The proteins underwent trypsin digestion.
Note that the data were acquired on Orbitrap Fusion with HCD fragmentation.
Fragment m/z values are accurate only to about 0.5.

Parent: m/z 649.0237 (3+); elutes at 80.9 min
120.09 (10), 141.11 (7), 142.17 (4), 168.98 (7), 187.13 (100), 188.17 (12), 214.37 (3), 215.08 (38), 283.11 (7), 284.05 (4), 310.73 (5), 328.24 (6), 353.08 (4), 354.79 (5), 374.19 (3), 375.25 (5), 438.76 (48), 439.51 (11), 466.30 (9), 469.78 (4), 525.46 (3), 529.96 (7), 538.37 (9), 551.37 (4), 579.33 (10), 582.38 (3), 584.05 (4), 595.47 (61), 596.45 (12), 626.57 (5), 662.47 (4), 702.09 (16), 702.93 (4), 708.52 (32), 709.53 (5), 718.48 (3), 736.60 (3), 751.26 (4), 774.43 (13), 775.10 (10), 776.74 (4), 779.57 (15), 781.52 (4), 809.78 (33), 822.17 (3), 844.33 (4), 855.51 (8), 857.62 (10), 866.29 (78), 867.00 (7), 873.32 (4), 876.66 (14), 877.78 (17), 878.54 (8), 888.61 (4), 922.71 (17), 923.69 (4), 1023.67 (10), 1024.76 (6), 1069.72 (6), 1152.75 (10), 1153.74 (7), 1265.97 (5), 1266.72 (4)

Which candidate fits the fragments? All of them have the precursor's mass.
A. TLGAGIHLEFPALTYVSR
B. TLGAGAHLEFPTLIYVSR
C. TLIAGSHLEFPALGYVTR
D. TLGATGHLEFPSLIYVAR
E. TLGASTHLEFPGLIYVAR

Candidate C, TLIAGSHLEFPALGYVTR. b and y ions with a match: 4 for A, 4 for B, 20 for C, 6 for D and 8 for E.

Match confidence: secure
Matched peaks: y3 = 375.25 | y4 = 538.37 | y5 = 595.47 | y6 = 708.52 | y6++ = 354.79 | y7 = 779.57 | y8 = 876.66 | y8++ = 438.76 | y9 = 1023.67 | y10 = 1152.75 | y12++ = 702.09 | y15++ = 809.78 | y16++ = 866.29 | b2 = 215.08 | b3 = 328.24 | b10 = 1069.72 | b11++ = 584.05 | y13-H2O++ = 736.60 | b6-H2O = 525.46 | b7-H2O = 662.47 | a2 = 187.13 | b9 or y17++ = 922.71 | imm. F = 120.09 | y5 isotope = 596.45 | y6 isotope = 709.53 | y9 isotope = 1024.76 | y10 isotope = 1153.74